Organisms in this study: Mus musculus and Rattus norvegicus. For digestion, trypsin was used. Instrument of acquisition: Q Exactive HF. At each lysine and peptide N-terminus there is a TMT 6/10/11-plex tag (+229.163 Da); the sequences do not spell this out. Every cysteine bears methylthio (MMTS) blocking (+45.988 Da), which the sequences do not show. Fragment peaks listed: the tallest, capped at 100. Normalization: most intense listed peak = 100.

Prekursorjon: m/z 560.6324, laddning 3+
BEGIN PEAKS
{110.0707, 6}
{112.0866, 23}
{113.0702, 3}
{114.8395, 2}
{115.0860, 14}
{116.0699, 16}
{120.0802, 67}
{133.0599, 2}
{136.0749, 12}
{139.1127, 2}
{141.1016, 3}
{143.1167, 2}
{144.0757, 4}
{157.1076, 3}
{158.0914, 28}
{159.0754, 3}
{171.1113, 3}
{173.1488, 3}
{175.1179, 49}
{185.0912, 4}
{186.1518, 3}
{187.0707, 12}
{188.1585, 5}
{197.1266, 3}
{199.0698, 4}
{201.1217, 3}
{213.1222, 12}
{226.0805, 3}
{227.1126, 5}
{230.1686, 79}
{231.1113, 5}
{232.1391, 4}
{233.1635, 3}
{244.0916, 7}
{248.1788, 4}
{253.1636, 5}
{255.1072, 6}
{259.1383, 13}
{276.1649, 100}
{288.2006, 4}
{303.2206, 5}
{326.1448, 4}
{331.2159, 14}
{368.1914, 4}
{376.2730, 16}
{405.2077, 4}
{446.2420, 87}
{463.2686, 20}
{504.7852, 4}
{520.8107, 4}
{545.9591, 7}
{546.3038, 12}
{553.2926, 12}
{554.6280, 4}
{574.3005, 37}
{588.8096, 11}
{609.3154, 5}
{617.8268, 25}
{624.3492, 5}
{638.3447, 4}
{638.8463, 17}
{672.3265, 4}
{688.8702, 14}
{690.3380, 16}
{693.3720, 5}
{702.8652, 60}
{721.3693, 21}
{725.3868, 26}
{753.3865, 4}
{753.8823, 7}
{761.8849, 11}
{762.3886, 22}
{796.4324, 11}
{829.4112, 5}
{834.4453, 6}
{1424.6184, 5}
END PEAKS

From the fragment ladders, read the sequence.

The precursor sits at m/z 560.6324 with charge 3+, so the neutral mass is 1678.875 Da.

y ladder, read from the C-terminal end, beginning with water plus a proton (19.018):
y1 175.1179: +156.1001 = R
y2 276.1649: +101.0470 = T
y3 405.2077: +129.0428 = E
y? 690.3380: +285.1303 = possibly E + R, or V + W (order not shown)
End of the y ladder to MH+: 989.54 = an unassigned stretch

The b series is read from the N-terminus and starts from a proton (1.007):
b1 331.2159: +330.2086 = T with the terminal +229.16
b2 446.2420: +115.0261 = D
b3 574.3005: +128.0585 = Q
b4 721.3693: +147.0688 = F
b5 834.4453: +113.0760 = L/I

b 834.4453 plus y 690.3380 differs from the neutral mass plus two protons by 156.11 = R

These singly charged ions give only part of the sequence: TDQFLR[gap 285.1303]ETR. Mass does not tell L from I, so L stands for either.

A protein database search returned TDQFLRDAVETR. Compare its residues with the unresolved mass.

DAV accounts for the 285.1303 gap (calc. 285.132).
Calculated mass 1678.884 Da; observed 1678.875 Da.

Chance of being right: 0.99
Fragment annotation: 112.0866 is immonium R-NH3; 120.0802 is immonium F; 143.1167 is internal-AV-CO; 157.1076 is y1-H2O+; 158.0914 is y1-NH3+; 159.0754 is internal-DA-CO; 171.1113 is internal-AV; 175.1179 is y1+; 187.0707 is internal-DA; 230.1686 is cleaved tag; 244.0916 is internal-DQ; 259.1383 is y2-NH3+; 276.1649 is y2+; 303.2206 is a1+; 331.2159 is b1+; 405.2077 is y3+; 446.2420 is b2+; 546.3038 is a3+; 553.2926 is b7++; 554.6280 is precursor-H2O+++; 574.3005 is b3+; 588.8096 is b8++; 609.3154 is y10-NH3++; 617.8268 is y10++; 638.3447 is b9++; 672.3265 is y6-H2O+; 690.3380 is y6+; 693.3720 is a4+; 702.8652 is b10++; 721.3693 is b4+; 753.3865 is b11++; 753.8823 is b11++ M+1; 829.4112 is y7-NH3+; 834.4453 is b5+